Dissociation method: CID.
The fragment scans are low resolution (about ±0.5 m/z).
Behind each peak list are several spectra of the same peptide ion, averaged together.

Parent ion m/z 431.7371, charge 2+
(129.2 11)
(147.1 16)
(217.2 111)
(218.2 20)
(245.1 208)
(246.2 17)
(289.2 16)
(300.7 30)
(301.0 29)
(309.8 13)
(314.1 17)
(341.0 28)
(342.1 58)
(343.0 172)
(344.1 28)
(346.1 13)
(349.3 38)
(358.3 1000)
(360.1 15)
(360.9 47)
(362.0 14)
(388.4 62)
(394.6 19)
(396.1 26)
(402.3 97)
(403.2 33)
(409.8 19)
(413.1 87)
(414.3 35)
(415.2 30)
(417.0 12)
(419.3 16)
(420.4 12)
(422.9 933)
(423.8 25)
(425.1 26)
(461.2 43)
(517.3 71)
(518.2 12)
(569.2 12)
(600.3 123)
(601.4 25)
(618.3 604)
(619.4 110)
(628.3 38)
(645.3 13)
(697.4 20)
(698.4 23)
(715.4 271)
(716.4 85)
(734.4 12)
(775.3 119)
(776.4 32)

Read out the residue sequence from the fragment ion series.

With a charge of 2+, the precursor at m/z 431.7371 amounts to 861.460 Da as a neutral molecule.

y ions in order from the C-terminus, measured from water plus a proton (19.018):
y1 147.1: +128.1 = K/Q
y3 289.2: +142.1 = a mass that would fit A + A
y4 402.3: +113.1 = L/I
y5 517.3: +115.0 = D
y6 618.3: +101.0 = T
y7 715.4: +97.1 = P
MH+ - last y ion: 147.1 = F

b ions: N-terminus first, starting mass one proton (1.007):
b2 245.1: +244.1 = perhaps D + E, or F + P, or L/I + M, or M(+15.99) + P (order unknown)
b4 461.2: +216.1 = perhaps C + L/I, or D + T, or E + S (order unknown)
b6 645.3: +184.1 = perhaps A + L/I, or P + S (order unknown)
b7 716.4: +71.1 = A
From the end of the b ladder to the whole peptide (MH+, less water): 128.1 = K/Q

The complement of y 289.2 lies 71.0 from b 645.3: A

So the match is FPTDLAAK, and its mass works out to 861.460 Da. Telling L from I or K from Q takes more than these masses.

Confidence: 99%
Marked peaks:
147.1 y1
289.2 y3
402.3 y4
517.3 y5
618.3 y6
715.4 y7
358.3 y7(2+)
245.1 b2
461.2 b4
645.3 b6
716.4 b7
600.3 y6-H2O
300.7 y6-H2O(2+)
697.4 y7-H2O
628.3 b6-NH3
217.2 a2
422.9 parent-H2O(2+)
403.2 y4 13C
518.2 y5 13C
619.4 y6 13C